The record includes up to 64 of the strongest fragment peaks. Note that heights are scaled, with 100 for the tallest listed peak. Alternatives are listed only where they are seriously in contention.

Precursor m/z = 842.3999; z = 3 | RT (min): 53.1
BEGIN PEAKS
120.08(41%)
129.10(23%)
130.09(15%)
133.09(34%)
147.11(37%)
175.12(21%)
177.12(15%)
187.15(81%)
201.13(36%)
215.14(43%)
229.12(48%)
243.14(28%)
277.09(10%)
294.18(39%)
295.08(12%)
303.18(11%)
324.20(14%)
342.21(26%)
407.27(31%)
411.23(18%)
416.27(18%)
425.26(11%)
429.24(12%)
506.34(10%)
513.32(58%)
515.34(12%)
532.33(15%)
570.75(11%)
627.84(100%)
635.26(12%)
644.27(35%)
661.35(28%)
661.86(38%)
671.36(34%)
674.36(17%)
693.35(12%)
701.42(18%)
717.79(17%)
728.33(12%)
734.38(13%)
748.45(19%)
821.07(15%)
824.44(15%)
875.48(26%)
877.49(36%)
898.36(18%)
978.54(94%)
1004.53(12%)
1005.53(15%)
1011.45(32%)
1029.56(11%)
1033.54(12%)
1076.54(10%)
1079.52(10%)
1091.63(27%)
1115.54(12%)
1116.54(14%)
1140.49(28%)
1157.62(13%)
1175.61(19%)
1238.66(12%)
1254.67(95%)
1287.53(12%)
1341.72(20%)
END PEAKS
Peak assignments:
immonium F	120.08
y1-H2O	129.10
y1-NH3	130.09
y1	147.11
a2	187.15
b2	215.14
IE internal	243.14
EM(+15.99) internal	277.09
y2	294.18
M(+15.99)M(+15.99) internal	295.08
y3	407.27
y4	506.34
b10^2+	570.75
b11-H2O^2+	635.26
b11^2+	644.27
y11-CH4SO^2+	661.35
y11-CH4SO^2+ M+1	661.86
y11^2+	693.35
b12^2+	717.79
y6	748.45
p-CH4SO^3+	821.07
y7	877.49
b8	898.36
y8	978.54
b9	1011.45
y9	1091.63
b10	1140.49
y10	1238.66
b11	1287.53
What it could be:
- TLDDSHDNIEM(+15.99)M(+15.99)ITENQVLFK [firm, 99%]
Chemical formula: C106H169N27O40S2
Calculated monoisotopic mass: 2524.1462 Da
Explained intensity: 50%
Bonds covered: 13 of 20
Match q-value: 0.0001
Protein: Beta sliding clamp (dnaN, A0AAW9JT78)
Organism: Carnobacterium maltaromaticum
Further peaks fit a co-eluting peptide: EVLSPGANDVWVIQR/2 at m/z 841.96, with y1 175.12, b2 229.12, y2 303.18, b3 342.21, y3 416.27, b4 429.24, y4 515.34, y5 701.42, y8 1029.56, y10 1157.62, y11 1254.67, y12 1341.72

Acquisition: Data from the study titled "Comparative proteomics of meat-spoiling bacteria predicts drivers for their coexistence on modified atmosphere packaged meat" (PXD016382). Sample conditions: material: bacterial cells; medium: meat simulation medium; time: exponential growth phase. Enzyme used for proteolysis: trypsin. The instrument in this experiment was Q Exactive HF-X; ions were fragmented by HCD.